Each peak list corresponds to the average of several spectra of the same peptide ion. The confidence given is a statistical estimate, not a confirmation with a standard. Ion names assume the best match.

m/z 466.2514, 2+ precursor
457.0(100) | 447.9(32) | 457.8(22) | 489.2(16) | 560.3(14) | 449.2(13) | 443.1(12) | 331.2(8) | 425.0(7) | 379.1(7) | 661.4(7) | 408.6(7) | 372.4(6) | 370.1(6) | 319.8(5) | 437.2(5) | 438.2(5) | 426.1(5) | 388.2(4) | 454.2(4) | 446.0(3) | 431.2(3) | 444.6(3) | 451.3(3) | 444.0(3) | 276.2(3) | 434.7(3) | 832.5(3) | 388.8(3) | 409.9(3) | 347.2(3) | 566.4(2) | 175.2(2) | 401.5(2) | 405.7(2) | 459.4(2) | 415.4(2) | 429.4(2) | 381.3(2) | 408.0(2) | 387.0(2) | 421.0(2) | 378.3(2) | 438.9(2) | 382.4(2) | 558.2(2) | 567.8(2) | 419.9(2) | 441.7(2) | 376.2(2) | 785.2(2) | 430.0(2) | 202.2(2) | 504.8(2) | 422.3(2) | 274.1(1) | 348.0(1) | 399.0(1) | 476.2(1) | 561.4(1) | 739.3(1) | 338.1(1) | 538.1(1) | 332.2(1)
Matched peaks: 175.2 (y1 +R), 388.2 (y3 +NV), 489.2 (y4 +T), 560.3 (y5 +A), 661.4 (y6 +T), 331.2 (y6²⁺), 832.5 (y8 +GN), 443.1 (b5), 457.0 (parent-H2O²⁺), 444.0 (b5 isotope), 561.4 (y5 isotope)
Possible identities:
- VGNTATNVR, 99%
Modifications: none | Elemental formula: C37H66N14O14 | Calculated monoisotopic mass: 930.4883 Da | Share of listed intensity explained: 45% | Taxon: Schizosaccharomyces pombe | Residues whose order the peaks leave open: G2-N3, N7-V8

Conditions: Sample: Schizosaccharomyces pombe. Fragmentation technique: CID. Fragment m/z values are accurate only to about 0.5.